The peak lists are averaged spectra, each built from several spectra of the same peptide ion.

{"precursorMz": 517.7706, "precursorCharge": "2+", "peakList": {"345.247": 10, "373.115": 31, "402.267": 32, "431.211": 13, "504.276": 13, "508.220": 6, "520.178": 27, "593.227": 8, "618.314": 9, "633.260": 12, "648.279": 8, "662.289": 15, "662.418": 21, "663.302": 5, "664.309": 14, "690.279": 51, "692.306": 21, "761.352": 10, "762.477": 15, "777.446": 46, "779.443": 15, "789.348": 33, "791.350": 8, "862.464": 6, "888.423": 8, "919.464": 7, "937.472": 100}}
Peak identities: 345.247 y3 | 402.267 y4 | 662.418 y6 | 777.446 y7 | 937.472 y8 | 373.115 b3 | 520.178 b4 | 633.260 b5 | 690.279 b6 | 789.348 b7 | 888.423 b8 | 919.464 y8-18 | 662.289 a6 | 761.352 a7 | 663.302 a6 13C
Sequence: PC[+57.0215]DFIGVVK (confident)
Bonds covered: 8 of 8
Species: Zea mays
Residues whose order the peaks leave open: none

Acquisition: Material from Zea mays was analysed. The data were collected using CID fragmentation.